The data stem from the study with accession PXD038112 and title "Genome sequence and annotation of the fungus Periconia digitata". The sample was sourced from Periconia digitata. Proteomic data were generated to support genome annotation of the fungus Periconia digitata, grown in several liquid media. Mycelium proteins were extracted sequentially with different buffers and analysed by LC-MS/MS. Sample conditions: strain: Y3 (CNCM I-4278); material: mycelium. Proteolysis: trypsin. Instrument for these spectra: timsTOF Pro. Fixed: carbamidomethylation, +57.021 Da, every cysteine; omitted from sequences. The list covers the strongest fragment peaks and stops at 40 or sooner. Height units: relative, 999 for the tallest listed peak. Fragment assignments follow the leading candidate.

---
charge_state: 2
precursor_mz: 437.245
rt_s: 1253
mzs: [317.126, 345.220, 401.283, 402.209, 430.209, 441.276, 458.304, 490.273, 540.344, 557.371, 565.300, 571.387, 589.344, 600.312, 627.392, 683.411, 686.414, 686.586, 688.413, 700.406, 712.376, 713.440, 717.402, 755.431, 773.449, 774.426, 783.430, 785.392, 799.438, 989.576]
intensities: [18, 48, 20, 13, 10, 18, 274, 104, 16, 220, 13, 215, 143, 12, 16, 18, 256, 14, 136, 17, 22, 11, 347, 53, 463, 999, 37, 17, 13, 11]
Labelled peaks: 317.13 b3, 345.22 y3, 430.21 int. GCVL, 441.28 y4-NH3, 458.30 y4, 540.34 y5-NH3, 557.37 y5, 717.40 y6, 774.43 y7
Ranking:
* VGCVLGLR, 0.99
Modifications: only the fixed ones; Matched intensity: 55%; Protein: Eukaryotic translation initiation factor 2 subunit gamma (PDIGIT_LOCUS14802, A0A9W4XZ79); Measured neutral mass: 872.475 Da; Specificity: one end was not made by the enzyme